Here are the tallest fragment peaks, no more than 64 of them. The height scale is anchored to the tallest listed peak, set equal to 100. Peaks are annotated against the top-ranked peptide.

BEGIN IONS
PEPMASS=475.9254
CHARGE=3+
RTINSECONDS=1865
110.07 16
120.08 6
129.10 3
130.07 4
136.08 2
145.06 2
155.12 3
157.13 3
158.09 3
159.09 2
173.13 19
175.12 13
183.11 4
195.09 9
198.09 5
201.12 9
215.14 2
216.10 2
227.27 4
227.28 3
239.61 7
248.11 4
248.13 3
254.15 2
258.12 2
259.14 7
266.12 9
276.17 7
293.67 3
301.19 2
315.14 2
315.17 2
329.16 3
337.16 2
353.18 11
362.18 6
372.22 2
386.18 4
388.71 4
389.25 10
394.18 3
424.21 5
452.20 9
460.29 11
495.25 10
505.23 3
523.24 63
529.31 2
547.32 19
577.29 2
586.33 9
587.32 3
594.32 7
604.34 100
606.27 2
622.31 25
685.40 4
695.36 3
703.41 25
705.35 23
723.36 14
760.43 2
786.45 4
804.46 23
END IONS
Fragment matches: 175.12: y1; 276.17: y2; 389.25: y3; 460.29: y4; 547.32: y5; 604.34: y6; 703.41: y7; 804.46: y8; 195.09: b2; 266.12: b3; 452.20: b4; 523.24: b5; 622.31: b6; 723.36: b7; 362.18: b7²⁺; 158.09: y1-NH3; 259.14: y2-NH3; 372.22: y3-NH3; 529.31: y5-H2O; 586.33: y6-H2O; 587.32: y6-NH3; 293.67: y6-H2O²⁺; 685.40: y7-H2O; 786.45: y8-H2O; 248.11: b3-H2O; 505.23: b5-H2O; 705.35: b7-H2O; 353.18: b7-H2O²⁺; 424.21: a4; 495.25: a5; 594.32: a6; 695.36: a7; 145.06: internal GS; 173.13: internal VT-CO; 183.11: internal VT-H2O; 198.09: internal GSA-H2O; 201.12: internal VT; 215.14: internal IT; 216.10: internal GSA; 258.12: internal AW; 315.14: internal GAW; 315.17: internal VGSA; 329.16: internal AWA; 386.18: internal GAWA; 110.07: H immonium; 159.09: W immonium
Leading candidate: HGAWAVTVGSAITR (confidence 99%)
Molecular formula: C63H100N20O18; Error: +1.3 ppm; Intensity explained: 90%; Cleavages seen: 12 of 13; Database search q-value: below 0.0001; Residues the ladder does not order: H1-G2

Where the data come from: Enzymatic digestion was performed using trypsin. The fragmentation method was HCD.